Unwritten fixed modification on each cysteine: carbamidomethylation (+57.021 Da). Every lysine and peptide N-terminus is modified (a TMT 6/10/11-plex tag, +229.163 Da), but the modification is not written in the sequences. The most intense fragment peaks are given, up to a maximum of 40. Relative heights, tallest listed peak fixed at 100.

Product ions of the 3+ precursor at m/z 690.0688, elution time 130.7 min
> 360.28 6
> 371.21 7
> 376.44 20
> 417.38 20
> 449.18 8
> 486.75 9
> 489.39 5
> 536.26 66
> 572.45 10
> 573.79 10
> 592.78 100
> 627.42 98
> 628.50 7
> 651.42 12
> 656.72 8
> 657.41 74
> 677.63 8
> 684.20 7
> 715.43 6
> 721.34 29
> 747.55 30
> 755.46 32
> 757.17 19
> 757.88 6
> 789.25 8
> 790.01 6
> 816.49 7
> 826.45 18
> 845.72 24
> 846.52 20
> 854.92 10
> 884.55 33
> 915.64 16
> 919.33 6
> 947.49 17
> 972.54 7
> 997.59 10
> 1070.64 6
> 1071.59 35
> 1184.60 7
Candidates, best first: {"SAILTTVGVLEQPLGNAR": 0.99}
Elemental formula: C88[13C]4H159N24[15N]O28
Theoretical neutral mass: 2067.1891 Da
Precursor mass error: -2.2 ppm
Explained intensity: 73%
Bond coverage: 11 of 17
Source protein: Protein phosphatase 6, regulatory subunit 2a (PPP6R2, A0A671Y9Z8)
Residues: 326-343
Observed mass: 2067.185 Da
Stretches of unproven order: S1-T5, P13-L14, N16-A17
Peak identities:
  592.78 b10 2+
  627.42 y6
  657.41 b11 2+
  536.26 b9 2+
  1071.59 b9
  884.55 y8
  755.46 y7
  721.34 b12 2+
  417.38 y4
  826.45 b14 2+
  947.49 b17 2+
  915.64 b7
  997.59 y9
  854.92 b15 2+
  677.63 y13 2+
  972.54 b8
  816.49 b6
  628.50 y6 isotope
  684.20 p-H2O 3+
  715.43 b5

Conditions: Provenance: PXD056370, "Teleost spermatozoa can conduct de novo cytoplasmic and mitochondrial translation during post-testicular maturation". Species of origin: Sparus aurata. Proteolysis was carried out with trypsin. Fragment ions were generated by CID. Fragment m/z values are accurate only to about 0.5.